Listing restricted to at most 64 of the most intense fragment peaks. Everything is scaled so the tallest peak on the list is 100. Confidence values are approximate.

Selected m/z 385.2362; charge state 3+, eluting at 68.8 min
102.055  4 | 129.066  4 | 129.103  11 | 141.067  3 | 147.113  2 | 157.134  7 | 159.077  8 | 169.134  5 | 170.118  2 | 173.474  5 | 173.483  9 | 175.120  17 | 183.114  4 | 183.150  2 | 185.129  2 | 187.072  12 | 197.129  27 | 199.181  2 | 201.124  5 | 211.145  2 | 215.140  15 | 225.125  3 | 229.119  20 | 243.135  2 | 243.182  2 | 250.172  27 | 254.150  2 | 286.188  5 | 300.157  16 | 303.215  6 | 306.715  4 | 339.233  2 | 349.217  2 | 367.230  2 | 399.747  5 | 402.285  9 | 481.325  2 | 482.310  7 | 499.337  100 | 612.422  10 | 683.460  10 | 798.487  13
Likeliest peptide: ELLDALPVKR
Estimated confidence: 99%
Could also be: n/a
Formula: C52H92N14O15
Monoisotopic mass: 1152.6867 Da
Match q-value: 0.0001
Protein's organism: Nitratidesulfovibrio vulgaris
Observed mass: 1152.687 Da
Order not fixed by the main ion series: E1-L2
Peak labels:
102.055  4 = a(1) | 129.066  4 = unknown | 129.103  11 = unknown | 141.067  3 = unknown | 147.113  2 = unknown | 157.134  7 = int AL-28 | 159.077  8 = int DA-28 | 169.134  5 = int PV-28 | 170.118  2 = unknown | 173.474  5 = unknown | 173.483  9 = unknown | 175.120  17 = y(1) | 183.114  4 = unknown | 183.150  2 = int LP-28 | 185.129  2 = int AL | 187.072  12 = int DA | 197.129  27 = int PV | 199.181  2 = unknown | 201.124  5 = int LD-28 | 211.145  2 = int LP | 215.140  15 = a(2) | 225.125  3 = b(2)-18 | 229.119  20 = int LD | 243.135  2 = b(2) | 243.182  2 = unknown | 250.172  27 = y(4)^2+ | 254.150  2 = unknown | 286.188  5 = y(2)-17 | 300.157  16 = int LDA | 303.215  6 = y(2) | 306.715  4 = y(5)^2+ | 339.233  2 = unknown | 349.217  2 = unknown | 367.230  2 = unknown | 399.747  5 = y(7)^2+ | 402.285  9 = y(3) | 481.325  2 = y(4)-18 | 482.310  7 = y(4)-17 | 499.337  100 = y(4) | 612.422  10 = y(5) | 683.460  10 = y(6) | 798.487  13 = y(7)

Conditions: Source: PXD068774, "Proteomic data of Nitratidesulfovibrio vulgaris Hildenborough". Sample origin: Nitratidesulfovibrio vulgaris str. Hildenborough. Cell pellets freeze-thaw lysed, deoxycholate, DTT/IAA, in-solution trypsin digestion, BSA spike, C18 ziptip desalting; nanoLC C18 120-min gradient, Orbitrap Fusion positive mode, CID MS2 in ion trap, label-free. The sample: strain: Hildenborough DSM 644; material: whole cell pellet; treatment: no sulfamethoxazole; dose: 0 µM; medium: hydrogen, acetate, sulfate; time: day 31, late stationary phase; extract: tryptic digest of crude extract. Digest: trypsin. Acquisition details: instrument Orbitrap Fusion, fragmentation HCD.